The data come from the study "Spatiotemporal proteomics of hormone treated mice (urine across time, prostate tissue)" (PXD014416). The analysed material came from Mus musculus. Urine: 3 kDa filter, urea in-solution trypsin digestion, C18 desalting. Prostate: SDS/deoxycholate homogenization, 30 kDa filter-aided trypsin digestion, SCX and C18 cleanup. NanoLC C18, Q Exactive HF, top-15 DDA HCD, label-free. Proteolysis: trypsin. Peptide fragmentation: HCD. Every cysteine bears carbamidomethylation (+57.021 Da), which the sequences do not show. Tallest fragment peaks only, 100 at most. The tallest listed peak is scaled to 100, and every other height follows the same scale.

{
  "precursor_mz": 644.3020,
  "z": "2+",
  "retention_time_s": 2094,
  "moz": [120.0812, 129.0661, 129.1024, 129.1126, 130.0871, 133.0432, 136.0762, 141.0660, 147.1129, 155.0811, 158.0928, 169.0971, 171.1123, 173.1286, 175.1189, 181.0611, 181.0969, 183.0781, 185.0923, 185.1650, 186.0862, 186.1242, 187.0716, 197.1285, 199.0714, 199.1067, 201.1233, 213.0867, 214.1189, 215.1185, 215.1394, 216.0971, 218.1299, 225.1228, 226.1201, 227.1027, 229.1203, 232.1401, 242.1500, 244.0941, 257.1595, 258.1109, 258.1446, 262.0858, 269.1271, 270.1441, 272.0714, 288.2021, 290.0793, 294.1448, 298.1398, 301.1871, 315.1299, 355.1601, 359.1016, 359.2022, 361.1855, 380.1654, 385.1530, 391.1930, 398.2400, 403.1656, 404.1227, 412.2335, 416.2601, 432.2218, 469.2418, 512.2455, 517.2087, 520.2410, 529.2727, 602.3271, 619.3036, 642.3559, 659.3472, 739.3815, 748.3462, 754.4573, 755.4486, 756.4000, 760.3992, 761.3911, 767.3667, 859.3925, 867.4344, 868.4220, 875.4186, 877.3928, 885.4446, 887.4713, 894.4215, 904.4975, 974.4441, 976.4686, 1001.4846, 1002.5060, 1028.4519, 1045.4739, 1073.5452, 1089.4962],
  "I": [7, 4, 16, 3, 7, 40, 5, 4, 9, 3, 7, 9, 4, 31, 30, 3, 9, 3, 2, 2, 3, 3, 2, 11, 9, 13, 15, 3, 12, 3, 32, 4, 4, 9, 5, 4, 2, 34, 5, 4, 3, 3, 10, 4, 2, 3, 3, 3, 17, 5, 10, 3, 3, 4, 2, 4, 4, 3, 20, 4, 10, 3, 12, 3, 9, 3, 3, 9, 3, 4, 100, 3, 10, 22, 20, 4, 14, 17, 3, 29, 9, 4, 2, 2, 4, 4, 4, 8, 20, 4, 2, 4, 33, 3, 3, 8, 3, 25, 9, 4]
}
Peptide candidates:
#1 ELCENLPAEGR | 0.99
Modifications: only the fixed ones
Elemental formula: C52H86N16O20S
Theoretical neutral mass: 1286.5925 Da
Precursor error: -2.4 ppm
Matched intensity: 47%
From protein: Serine/threonine-protein phosphatase 2A 65 kDa regulatory subunit A beta isoform (Ppp2r1b, Q7TNP2)
Measured neutral mass: 1286.589 Da
Order taken from the database: E1-L2
Assigned peaks:
- y(5), 529.2727
- Imm-C(cam), 133.0432
- y(2), 232.1401
- a(2), 215.1394
- y(1), 175.1189
- y(7), 756.4000
- y(9), 1045.4739
- y(6), 642.3559
- b(3)-H2O, 385.1530
- y(8), 885.4446
- int. CEN, 404.1227
- int. PAE, 298.1398
- b(2)-H2O, 225.1228
- y(5)-NH3, 512.2455
- y(1)-NH3, 158.0928
- y(8)-H2O, 867.4344
- y(8)-NH3, 868.4220
- y(3), 361.1855
- int. PAEG, 355.1601
- y(7)-NH3, 739.3815
- b(3), 403.1656
- int. AEG, 258.1109
- y(4), 432.2218
- y(9)-NH3, 1028.4519
- int. LCEN, 517.2087
- Imm-R, 129.1126